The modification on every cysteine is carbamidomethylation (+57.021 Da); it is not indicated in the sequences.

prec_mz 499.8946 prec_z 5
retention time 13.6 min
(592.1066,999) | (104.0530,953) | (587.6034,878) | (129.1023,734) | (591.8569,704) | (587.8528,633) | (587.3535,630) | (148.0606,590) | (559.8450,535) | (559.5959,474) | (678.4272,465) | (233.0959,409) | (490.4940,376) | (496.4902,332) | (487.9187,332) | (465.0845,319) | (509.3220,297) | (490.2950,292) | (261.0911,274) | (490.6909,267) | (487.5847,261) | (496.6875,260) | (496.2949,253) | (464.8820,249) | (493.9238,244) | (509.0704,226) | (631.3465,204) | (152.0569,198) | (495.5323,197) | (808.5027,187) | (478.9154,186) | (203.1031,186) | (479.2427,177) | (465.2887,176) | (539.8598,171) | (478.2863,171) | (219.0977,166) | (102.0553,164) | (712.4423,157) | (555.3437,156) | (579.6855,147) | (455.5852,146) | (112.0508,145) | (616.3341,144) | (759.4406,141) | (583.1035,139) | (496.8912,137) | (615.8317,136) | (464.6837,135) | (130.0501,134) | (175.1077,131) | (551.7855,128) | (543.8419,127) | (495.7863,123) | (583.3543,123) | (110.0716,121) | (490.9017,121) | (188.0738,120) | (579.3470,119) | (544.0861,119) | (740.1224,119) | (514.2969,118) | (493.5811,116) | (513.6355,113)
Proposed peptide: METTPAKGKKAAKVVPVKAKNVAE
Assignment confidence: 0.90
PTMs: none
Chemical formula: C110H195N31O32S
Calculated mass: 2494.4305 Da
Error: +2.4 ppm
Protein: Nucleolin (NCL, P19338)
Peak identities:
- immonium E, 102.0553
- immonium M, 104.0530
- y1-H2O+, 130.0501
- y1+, 148.0606
- y2+, 219.0977
- a2+, 233.0959
- b2+, 261.0911
- y9++, 478.2863
- parent-H2O^5, 496.2949
- parent-NH3^5, 496.4902
- parent-NH3^5 M+1, 496.6875
- parent-NH3^5 M+2, 496.8912
- b15+++, 514.2969
- b17+++, 579.6855
- y6+, 631.3465
- y20+++, 678.4272
- y14++, 712.4423
- y7+, 759.4406

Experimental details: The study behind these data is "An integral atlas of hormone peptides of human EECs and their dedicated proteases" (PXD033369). Source species: Homo sapiens. Sample details: genotype: CPE knockout. Prep note: protease digestion skipped. Acquisition was done on Orbitrap Exploris 480.